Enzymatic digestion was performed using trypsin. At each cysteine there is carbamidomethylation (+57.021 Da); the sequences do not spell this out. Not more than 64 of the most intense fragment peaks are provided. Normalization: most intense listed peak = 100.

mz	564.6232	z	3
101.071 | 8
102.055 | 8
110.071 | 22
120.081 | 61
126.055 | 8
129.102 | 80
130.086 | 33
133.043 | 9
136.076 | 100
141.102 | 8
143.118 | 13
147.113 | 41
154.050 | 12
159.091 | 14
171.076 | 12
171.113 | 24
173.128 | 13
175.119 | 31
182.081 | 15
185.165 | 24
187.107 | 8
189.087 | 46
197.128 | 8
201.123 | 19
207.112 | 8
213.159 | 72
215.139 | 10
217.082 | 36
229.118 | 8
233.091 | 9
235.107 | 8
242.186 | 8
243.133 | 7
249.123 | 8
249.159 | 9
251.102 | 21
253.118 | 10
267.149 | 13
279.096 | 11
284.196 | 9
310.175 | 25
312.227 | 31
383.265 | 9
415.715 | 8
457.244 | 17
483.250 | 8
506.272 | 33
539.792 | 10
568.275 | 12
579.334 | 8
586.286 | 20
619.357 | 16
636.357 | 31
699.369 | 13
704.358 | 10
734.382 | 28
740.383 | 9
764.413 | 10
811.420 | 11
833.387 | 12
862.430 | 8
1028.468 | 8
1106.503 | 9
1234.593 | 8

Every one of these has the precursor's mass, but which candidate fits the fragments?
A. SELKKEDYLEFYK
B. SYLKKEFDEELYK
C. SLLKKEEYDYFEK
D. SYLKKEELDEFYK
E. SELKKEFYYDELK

A
Counting the matched b and y ions gives 10 for A, 3 for B, 3 for C, 5 for D and 4 for E.

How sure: 99%
Interpreted peaks:
m/z 102.055: imm(E)
m/z 120.081: imm(F)
m/z 129.102: y1-H2O
m/z 130.086: y1-NH3
m/z 136.076: imm(Y)
m/z 147.113: y1
m/z 189.087: a2
m/z 217.082: b2
m/z 310.175: y2
m/z 415.715: b7^2
m/z 457.244: y3
m/z 568.275: y4-H2O
m/z 586.286: y4
m/z 699.369: y5
m/z 862.430: y6
m/z 1106.503: y8
m/z 1234.593: y9